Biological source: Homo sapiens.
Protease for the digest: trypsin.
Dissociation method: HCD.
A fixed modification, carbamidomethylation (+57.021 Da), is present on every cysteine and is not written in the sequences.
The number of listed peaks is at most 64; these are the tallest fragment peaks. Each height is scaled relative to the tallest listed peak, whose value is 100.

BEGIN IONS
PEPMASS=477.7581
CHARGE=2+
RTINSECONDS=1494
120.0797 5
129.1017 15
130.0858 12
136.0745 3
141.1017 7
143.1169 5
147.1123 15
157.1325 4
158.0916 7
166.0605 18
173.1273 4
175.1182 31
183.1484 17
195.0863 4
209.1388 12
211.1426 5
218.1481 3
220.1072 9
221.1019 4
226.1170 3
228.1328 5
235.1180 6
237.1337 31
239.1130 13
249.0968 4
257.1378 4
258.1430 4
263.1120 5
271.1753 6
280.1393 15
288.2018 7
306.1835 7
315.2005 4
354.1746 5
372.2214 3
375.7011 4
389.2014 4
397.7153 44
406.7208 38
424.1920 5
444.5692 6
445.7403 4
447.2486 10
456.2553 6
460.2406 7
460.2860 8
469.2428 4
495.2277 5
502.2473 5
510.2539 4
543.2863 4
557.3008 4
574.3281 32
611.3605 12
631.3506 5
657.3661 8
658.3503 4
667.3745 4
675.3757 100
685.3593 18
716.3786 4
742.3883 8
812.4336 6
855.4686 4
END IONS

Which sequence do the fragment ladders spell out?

The precursor appears at m/z 477.7581 with charge 2+; its neutral mass is 953.502 Da.

Starting from water plus a proton (19.018), the y series reads from the C-terminus:
y1 175.1182: +156.1004 = R
y2 288.2018: +113.0836 = L/I
y4 460.2860: +172.0842 = a gap that fits A + T (order open)
y5 574.3281: +114.0421 = N
y6 675.3757: +101.0476 = T
y7 812.4336: +137.0579 = H
Remaining mass between the last y ion and MH+: 142.08 = a gap consistent with A + A

b ions in order from the N-terminus, measured from a proton (1.007):
b(n) 280.1393: +279.1320 = an unresolved gap
b(n) 495.2277: +215.0884 = a gap that fits N + T, or Q + S (order open)

Sequence with mass gaps: [142.08 Da]HTN[172.0842 Da]LR. I and L are not distinguished.

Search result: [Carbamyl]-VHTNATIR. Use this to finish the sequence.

The gap of 142.08 is [Carbamyl]-V, calculated 142.074.
The gap of 172.0842 is AT, calculated 172.085.
The peptide's calculated mass is 953.504 Da.

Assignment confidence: 99%
Ion assignments:
- 675.3757: y6
- 397.7153: y7-H2O++
- 406.7208: y7++
- 574.3281: y5
- 175.1182: y1
- 280.1393: b2
- 239.1130: b4-H2O++
- 460.2860: y4
- 657.3661: y6-H2O
- 288.2018: y2
- 158.0916: y1-NH3
- 271.1753: y2-NH3
- 812.4336: y7
- 424.1920: internal HTNA
- 495.2277: b4
- 658.3503: y6-NH3
- 469.2428: precursor-NH3++
- 557.3008: y5-NH3
- 372.2214: y3-NH3